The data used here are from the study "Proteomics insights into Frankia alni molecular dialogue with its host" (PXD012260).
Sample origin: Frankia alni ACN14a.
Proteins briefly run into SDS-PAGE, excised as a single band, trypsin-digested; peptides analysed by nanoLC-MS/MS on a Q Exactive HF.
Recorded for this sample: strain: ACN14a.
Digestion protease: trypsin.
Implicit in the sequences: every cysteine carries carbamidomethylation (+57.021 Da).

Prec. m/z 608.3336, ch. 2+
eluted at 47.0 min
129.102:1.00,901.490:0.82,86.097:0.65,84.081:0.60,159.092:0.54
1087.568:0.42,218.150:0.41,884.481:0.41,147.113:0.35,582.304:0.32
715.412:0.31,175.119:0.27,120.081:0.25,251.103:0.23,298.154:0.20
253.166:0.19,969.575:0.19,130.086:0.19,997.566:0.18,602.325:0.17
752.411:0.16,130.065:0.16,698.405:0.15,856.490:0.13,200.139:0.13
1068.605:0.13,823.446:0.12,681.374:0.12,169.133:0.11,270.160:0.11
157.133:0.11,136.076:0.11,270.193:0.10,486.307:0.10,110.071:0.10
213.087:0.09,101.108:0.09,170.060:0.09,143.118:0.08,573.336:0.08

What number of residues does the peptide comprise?
9 residues in total.

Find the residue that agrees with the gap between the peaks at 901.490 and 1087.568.
The interval measures 186.078 and matches tryptophan (W), residue mass 186.079.

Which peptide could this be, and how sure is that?
  KWWLNELAR [very strong]

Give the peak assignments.
84.081 (K-NH3 immonium), 86.097 (L/I immonium), 101.108 (a1), 159.092 (W immonium), 175.119 (y1), 298.154 (b2-NH3), 602.325 (y5), 715.412 (y6), 901.490 (y7), 1087.568 (y8)
Another precursor seems to contribute: LRPLMSWIAK (2+), giving 147.113 (y1), 218.150 (y2), 270.193 (b2), 698.405 (b6), 884.481 (b7), 997.566 (b8), 1068.605 (b9)